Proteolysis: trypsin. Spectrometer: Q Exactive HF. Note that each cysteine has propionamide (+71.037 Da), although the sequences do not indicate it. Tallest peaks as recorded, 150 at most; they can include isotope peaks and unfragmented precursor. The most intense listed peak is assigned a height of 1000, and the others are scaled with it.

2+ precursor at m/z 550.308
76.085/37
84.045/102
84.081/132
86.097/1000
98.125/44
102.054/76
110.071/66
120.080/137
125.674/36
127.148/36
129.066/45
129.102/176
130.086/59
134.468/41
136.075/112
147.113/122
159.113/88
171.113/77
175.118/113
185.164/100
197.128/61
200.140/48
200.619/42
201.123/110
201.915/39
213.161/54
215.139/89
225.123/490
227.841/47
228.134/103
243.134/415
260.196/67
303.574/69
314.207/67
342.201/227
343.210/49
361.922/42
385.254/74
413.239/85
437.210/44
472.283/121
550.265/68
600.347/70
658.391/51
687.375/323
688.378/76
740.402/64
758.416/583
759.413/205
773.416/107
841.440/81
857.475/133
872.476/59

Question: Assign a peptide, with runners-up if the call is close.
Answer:
#1 [Acetyl]-SLVASQSPLR (99%)

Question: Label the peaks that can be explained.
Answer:
- 175.118: y1
- 385.254: y3
- 472.283: y4
- 600.347: y5
- 687.375: y6
- 758.416: y7
- 857.475: y8
- 243.134: b2
- 342.201: b3
- 413.239: b4
- 740.402: y7-H2O
- 225.123: b2-H2O
- 102.054: a1
- 215.139: a2
- 314.207: a3
- 171.113: int VA
- 185.164: int LV-CO
- 213.161: int LV
- 84.045: immonium Q-NH3
- 86.097: immonium L/I
- 688.378: y6 isotope
- 759.413: y7 isotope
Apparently also in the isolation window: GGIVDEGALLR, 2+, precursor 550.31. Ions: b3 228.134, y6 658.391, y7 773.416, y8 872.476